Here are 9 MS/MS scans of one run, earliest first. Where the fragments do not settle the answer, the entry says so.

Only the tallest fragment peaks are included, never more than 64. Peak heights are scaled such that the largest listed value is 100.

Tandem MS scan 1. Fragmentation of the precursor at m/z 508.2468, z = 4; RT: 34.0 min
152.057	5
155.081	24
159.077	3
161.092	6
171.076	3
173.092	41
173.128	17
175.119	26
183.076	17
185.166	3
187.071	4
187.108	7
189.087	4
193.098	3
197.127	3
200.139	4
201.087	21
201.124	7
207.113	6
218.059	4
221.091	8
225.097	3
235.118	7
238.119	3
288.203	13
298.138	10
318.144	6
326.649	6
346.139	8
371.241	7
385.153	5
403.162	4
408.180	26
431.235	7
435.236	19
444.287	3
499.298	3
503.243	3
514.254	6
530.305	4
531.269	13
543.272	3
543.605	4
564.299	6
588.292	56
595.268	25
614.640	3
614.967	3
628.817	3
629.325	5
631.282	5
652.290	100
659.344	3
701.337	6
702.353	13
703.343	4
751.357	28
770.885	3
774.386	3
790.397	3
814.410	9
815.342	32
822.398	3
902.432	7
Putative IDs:
* STN[Deamidated]VSHFEGTRPVADQQR, 75%
Ion assignments:
| m/z | ion |
|---|---|
| 161.092 | a2 |
| 171.076 | b2-18 |
| 175.119 | y1 |
| 189.087 | b2 |
| 431.235 | y3 |
| 514.254 | y13^3+ |
| 543.272 | y14^3+ |
| 543.605 | y14^3+ isotope |
| 564.299 | y10^2+ |
| 614.640 | y16^3+ |
| 628.817 | y11^2+ |
| 702.353 | y12^2+ |
| 770.885 | y13^2+ |
| 814.410 | y14^2+ |

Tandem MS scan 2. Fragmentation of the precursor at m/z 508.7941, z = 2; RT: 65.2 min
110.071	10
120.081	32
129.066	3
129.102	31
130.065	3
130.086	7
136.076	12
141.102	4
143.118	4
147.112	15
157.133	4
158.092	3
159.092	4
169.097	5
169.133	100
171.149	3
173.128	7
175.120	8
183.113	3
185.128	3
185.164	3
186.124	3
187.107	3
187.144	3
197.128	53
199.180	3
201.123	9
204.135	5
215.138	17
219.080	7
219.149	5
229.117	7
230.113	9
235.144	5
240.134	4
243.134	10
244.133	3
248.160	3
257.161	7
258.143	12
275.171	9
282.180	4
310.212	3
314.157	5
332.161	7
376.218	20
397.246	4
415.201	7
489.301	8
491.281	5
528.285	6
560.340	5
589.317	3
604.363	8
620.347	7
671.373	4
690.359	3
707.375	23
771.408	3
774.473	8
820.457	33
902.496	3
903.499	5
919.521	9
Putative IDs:
* PVISMLTQK, 99%
Calculated monoisotopic mass: 1015.5736 Da; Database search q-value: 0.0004; Organism: Cupriavidus metallidurans
Ion assignments:
| m/z | ion |
|---|---|
| 129.102 | y1-18 |
| 130.086 | y1-17 |
| 147.112 | y1 |
| 169.133 | a2 |
| 173.128 | int. IS-28 |
| 183.113 | int. IS-18 |
| 187.144 | int. LT-28 |
| 197.128 | b2 |
| 201.123 | int. IS |
| 215.138 | int. LT |
| 219.080 | int. SM |
| 230.113 | int. TQ |
| 257.161 | y2-18 |
| 258.143 | y2-17 |
| 275.171 | y2 |
| 310.212 | b3 |
| 332.161 | int. ISM |
| 376.218 | y3 |
| 397.246 | b4 |
| 489.301 | y4 |
| 528.285 | b5 |
| 620.347 | y5 |
| 707.375 | y6 |
| 820.457 | y7 |
| 902.496 | y8-17 |
| 919.521 | y8 |

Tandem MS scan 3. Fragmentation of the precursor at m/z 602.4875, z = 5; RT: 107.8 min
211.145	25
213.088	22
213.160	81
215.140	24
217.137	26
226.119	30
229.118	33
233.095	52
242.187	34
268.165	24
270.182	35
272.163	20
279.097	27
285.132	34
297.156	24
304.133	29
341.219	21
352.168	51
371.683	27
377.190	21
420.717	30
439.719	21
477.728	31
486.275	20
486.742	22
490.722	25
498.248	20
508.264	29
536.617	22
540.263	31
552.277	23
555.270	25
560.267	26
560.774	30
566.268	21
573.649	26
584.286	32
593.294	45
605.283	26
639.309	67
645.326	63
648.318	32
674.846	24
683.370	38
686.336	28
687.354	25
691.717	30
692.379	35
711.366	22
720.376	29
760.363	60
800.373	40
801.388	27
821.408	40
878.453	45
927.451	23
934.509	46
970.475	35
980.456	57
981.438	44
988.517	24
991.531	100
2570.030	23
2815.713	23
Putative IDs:
* HTNVGGHISSFASAATLYDVGYN[Deamidated]HFWR, 90%
Calculated monoisotopic mass: 3007.4002 Da; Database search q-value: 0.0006; Organism: Cupriavidus metallidurans
Ion assignments:
| m/z | ion |
|---|---|
| 352.168 | b7^2+ |
| 486.742 | b10-18^2+ |
| 490.722 | y7^2+ |
| 508.264 | y3 |
| 540.263 | y8^2+ |
| 560.267 | b11-18^2+ |
| 560.774 | b11-18^2+ isotope |
| 566.268 | b6 |
| 639.309 | b13-18^2+ |
| 645.326 | y4 |
| 648.318 | b13^2+ |
| 760.363 | y5 |
| 927.451 | y16-18^2+ |
| 980.456 | y7 |

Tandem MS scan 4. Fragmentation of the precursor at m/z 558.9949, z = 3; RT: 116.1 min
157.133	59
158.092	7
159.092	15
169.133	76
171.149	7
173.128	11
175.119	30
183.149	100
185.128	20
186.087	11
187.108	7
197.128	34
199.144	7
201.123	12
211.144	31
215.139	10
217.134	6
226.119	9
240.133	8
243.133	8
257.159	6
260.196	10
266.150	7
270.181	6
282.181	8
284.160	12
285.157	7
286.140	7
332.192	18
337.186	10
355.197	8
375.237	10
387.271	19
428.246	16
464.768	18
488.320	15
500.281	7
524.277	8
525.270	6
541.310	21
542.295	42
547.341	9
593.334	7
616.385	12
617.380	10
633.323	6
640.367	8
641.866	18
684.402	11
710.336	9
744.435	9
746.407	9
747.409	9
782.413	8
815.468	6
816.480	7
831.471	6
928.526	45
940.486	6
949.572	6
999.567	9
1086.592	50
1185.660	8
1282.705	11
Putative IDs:
* IKFDELLAQQISLR with an M+1 precursor, 90%
Calculated monoisotopic mass: 1672.9512 Da; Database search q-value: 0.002; Organism: Cupriavidus metallidurans
Ion assignments:
| m/z | ion |
|---|---|
| 158.092 | y1-17 |
| 175.119 | y1 |
| 375.237 | y3 |
| 488.320 | y4 |
| 616.385 | y5 |
| 633.323 | b5 |
| 744.435 | y6 |
| 746.407 | b6 |
| 747.409 | b6 isotope |
| 815.468 | y7 |
| 1282.705 | b11-17 |

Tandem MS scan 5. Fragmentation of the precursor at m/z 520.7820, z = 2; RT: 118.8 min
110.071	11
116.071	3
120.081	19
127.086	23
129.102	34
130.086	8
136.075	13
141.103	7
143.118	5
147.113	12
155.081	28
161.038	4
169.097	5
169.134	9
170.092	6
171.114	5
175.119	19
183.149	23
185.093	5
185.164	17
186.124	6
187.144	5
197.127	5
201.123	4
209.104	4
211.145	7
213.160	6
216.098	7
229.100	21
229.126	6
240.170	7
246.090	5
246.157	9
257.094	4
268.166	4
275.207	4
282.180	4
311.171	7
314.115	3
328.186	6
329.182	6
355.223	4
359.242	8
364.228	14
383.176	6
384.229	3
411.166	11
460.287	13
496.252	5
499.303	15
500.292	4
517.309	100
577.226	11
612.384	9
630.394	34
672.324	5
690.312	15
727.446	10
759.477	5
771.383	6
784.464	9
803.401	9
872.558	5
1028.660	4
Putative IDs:
* C[Pyro-carbamidomethyl]IGPLGTLAR, 75%
Ion assignments:
| m/z | ion |
|---|---|
| 127.086 | int. GP-28 |
| 143.118 | int. IG-28 |
| 155.081 | int. GP |
| 171.114 | int. IG |
| 175.119 | y1 |
| 183.149 | int. PL-28 |
| 211.145 | int. PL |
| 229.100 | a2 |
| 229.126 | y2-17 |
| 246.157 | y2 |
| 257.094 | b2 |
| 268.166 | int. IGP |
| 314.115 | b3 |
| 355.223 | y7-18^2+ |
| 359.242 | y3 |
| 364.228 | y7^2+ |
| 383.176 | a4 |
| 384.229 | y8-17^2+ |
| 411.166 | b4 |
| 460.287 | y4 |
| 499.303 | y5-18 |
| 500.292 | y5-17 |
| 517.309 | y5 |
| 612.384 | y6-18 |
| 630.394 | y6 |
| 727.446 | y7 |
| 784.464 | y8 |

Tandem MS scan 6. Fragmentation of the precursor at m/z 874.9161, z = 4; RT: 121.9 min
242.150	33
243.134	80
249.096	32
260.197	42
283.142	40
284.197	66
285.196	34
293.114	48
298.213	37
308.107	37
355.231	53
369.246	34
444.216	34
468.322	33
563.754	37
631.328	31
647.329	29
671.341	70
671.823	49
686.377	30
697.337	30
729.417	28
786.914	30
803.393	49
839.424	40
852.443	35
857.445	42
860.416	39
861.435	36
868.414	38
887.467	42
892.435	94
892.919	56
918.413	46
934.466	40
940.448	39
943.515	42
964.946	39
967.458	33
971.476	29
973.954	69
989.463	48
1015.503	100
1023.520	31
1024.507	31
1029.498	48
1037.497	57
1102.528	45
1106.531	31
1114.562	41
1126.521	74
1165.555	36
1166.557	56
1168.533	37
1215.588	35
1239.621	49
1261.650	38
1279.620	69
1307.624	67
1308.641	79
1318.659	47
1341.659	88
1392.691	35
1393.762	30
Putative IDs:
* LPFQTVAEEYELEYGSATVEIHADAC[Carbamidomethyl]KPGDR with an M+1 precursor, 90%
Calculated monoisotopic mass: 3494.6300 Da; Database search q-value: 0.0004; Organism: Cupriavidus metallidurans
Ion assignments:
| m/z | ion |
|---|---|
| 444.216 | y4 |
| 563.754 | y10^2+ |
| 686.377 | b6 |
| 803.393 | y7 |
| 892.435 | y17^2+ |
| 918.413 | y8 |
| 964.946 | y18-18^2+ |
| 973.954 | y18^2+ |
| 989.463 | y9 |
| 1015.503 | b9 |
| 1126.521 | y10 |
| 1279.620 | a11 |
| 1307.624 | b11 |

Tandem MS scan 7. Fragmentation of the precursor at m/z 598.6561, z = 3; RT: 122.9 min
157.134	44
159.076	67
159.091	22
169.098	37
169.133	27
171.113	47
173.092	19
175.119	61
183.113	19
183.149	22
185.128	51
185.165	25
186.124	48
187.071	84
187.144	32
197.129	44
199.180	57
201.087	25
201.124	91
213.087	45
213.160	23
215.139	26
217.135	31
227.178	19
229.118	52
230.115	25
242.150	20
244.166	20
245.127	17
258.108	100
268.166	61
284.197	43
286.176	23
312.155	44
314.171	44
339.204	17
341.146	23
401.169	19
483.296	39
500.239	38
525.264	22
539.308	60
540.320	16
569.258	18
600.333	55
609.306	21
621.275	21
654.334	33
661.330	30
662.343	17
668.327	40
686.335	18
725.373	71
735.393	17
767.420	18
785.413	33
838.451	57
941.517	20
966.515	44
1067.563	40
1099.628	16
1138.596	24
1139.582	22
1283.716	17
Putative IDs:
* N[Deamidated]AALATLATQLADAGHVR, 90%
Calculated monoisotopic mass: 1792.9432 Da; Organism: Cupriavidus metallidurans
Ion assignments:
| m/z | ion |
|---|---|
| 159.076 | a2 |
| 175.119 | y1 |
| 187.071 | b2 |
| 230.115 | a3 |
| 258.108 | b3 |
| 268.166 | int. LAT-18 |
| 286.176 | int. LAT |
| 525.264 | b6-18 |
| 539.308 | y5 |
| 654.334 | y6 |
| 725.373 | y7 |
| 838.451 | y8 |
| 966.515 | y9 |
| 1067.563 | y10 |
| 1138.596 | y11 |

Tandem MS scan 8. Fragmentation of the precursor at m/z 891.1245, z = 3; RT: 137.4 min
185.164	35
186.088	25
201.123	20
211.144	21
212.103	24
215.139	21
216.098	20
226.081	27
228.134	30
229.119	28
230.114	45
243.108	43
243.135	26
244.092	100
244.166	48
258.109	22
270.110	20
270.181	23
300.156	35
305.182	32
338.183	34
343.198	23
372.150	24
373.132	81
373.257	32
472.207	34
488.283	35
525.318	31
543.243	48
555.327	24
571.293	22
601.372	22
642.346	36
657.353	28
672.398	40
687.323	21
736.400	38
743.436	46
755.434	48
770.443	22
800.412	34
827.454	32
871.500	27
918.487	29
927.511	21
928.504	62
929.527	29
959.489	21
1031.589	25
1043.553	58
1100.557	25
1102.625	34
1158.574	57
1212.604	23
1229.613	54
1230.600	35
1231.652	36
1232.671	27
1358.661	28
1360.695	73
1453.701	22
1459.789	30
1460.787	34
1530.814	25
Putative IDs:
* N[Deamidated]QEVAVIGGGNTAVEEALYLSHIASK, 65%
* NQ[Deamidated]EVAVIGGGNTAVEEALYLSHIASK, 15%
* NQEVAVIGGGN[Deamidated]TAVEEALYLSHIASK, 5%
The site of the modification is ambiguous.
Organism: Cupriavidus metallidurans
Ion assignments, taking the likeliest candidate:
| m/z | ion |
|---|---|
| 201.123 | y4-17^2+ |
| 216.098 | a2 |
| 226.081 | b2-18 |
| 228.134 | int. IGG |
| 244.092 | b2 |
| 270.181 | int. VAV |
| 300.156 | int. EVA |
| 305.182 | y3 |
| 338.183 | int. LSH |
| 373.132 | b3 |
| 472.207 | b4 |
| 543.243 | b5 |
| 555.327 | y5 |
| 642.346 | y6 |
| 755.434 | y7 |
| 918.487 | y8 |
| 1031.589 | y9 |
| 1102.625 | y10 |
| 1212.604 | b13 |
| 1231.652 | y11 |
| 1360.695 | y12 |
| 1459.789 | y13 |
| 1460.787 | y13 isotope |
| 1530.814 | y14 |

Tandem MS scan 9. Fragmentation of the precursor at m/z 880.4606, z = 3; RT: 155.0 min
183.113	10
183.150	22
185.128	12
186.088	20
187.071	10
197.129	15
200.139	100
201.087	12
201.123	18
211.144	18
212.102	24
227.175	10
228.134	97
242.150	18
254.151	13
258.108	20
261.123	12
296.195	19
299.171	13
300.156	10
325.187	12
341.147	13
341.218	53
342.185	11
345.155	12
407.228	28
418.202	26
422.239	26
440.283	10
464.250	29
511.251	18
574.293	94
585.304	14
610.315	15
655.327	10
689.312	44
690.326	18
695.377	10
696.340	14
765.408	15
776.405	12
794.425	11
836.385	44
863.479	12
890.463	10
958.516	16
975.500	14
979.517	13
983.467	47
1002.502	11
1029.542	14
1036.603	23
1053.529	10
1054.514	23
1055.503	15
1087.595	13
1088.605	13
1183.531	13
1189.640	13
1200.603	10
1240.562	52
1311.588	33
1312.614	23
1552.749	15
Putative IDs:
* NIIVGNTVLYGAIAGEAFFN[Deamidated]GVGGER, 50%
Ion assignments:
| m/z | ion |
|---|---|
| 183.113 | int. TV-18 |
| 185.128 | int. AI |
| 187.071 | int. GE |
| 200.139 | a2 |
| 201.087 | int. EA |
| 201.123 | int. TV |
| 227.175 | int. II |
| 228.134 | b2 |
| 242.150 | int. GAI |
| 258.108 | int. AGE |
| 341.218 | b3 |
| 418.202 | y4 |
| 440.283 | b4 |
| 574.293 | y6 |
| 689.312 | y7 |
| 695.377 | b7-17 |
| 836.385 | y8 |
| 983.467 | y9 |
| 1087.595 | b10 |
| 1088.605 | b10 isotope |
| 1183.531 | y11 |
| 1240.562 | y12 |
| 1311.588 | y13 |
| 1552.749 | y16 |

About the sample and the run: Organism of origin: Cupriavidus metallidurans CH34. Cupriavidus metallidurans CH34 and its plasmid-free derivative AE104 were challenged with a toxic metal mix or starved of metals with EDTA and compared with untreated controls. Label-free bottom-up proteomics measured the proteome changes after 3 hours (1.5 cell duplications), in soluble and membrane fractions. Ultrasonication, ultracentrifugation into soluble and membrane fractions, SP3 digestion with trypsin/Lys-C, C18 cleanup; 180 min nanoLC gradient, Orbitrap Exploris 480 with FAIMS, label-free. The protease here was trypsin. Mass spectrometer: Orbitrap Exploris 480. Fragmentation method: HCD.